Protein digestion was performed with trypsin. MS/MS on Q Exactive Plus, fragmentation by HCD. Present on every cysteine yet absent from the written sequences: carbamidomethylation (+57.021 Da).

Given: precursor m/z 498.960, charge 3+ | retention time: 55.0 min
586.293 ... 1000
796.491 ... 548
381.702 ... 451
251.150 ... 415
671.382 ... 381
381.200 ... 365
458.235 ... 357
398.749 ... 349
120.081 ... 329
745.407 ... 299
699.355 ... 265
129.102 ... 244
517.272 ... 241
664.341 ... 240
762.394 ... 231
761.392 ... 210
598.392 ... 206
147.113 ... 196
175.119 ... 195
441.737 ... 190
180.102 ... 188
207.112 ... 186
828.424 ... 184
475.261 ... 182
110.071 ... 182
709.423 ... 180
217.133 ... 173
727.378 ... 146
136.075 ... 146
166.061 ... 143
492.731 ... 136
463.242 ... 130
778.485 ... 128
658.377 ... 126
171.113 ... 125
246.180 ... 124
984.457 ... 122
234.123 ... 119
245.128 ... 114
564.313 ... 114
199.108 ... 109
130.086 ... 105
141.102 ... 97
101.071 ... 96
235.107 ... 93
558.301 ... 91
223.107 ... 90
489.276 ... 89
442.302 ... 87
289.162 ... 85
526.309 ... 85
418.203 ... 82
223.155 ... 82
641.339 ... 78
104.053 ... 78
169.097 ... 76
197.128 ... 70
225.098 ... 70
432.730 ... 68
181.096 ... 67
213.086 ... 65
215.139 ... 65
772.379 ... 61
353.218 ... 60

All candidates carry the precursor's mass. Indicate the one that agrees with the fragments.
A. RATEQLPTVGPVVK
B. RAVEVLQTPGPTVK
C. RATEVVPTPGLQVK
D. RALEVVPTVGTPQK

A fits best. A count of matched b and y ions gives 8 for A, 2 for B, 3 for C and 1 for D.

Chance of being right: 99%
Peak identities: 147.113 = y1 | 246.180 = y2 | 442.302 = y4 | 598.392 = y6 | 796.491 = y8 | 398.749 = y8²⁺ | 458.235 = b4 | 586.293 = b5 | 129.102 = y1-H2O | 130.086 = y1-NH3 | 778.485 = y8-H2O | 558.301 = a5 | 353.218 = int. VGPV | 101.071 = immonium Q